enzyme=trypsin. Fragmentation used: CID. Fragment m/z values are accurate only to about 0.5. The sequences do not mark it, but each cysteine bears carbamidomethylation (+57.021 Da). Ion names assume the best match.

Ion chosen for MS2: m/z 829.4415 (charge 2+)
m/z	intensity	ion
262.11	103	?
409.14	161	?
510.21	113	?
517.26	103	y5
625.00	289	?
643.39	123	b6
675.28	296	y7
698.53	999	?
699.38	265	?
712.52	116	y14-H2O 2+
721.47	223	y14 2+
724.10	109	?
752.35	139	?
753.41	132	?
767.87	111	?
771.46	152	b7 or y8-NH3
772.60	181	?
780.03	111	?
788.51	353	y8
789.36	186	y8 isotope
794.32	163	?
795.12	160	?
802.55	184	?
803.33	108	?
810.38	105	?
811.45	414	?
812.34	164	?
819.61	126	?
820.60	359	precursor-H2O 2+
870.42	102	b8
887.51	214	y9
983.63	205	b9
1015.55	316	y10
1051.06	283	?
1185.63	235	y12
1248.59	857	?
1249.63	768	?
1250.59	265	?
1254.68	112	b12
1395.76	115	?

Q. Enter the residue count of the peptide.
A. 16 residues.

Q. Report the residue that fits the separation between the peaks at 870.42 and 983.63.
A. The interval measures 113.21 and matches leucine or isoleucine (L/I), residue mass 113.08.

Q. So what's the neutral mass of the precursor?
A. Using (m/z − 1.00728) × 2, the mass is 1656.868 Da.

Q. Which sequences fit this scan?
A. SEQQGLQVLSALDAAK
Confidence: 99%

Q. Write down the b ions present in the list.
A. b6, b8, b9 and b12.

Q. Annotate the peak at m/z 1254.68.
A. m/z 1254.68 is identified as b12, representing the first 12 residues (SEQQGLQVLSAL), charge 1+.

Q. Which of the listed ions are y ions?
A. y5, y7, y8, y9, y10, y12 and y14.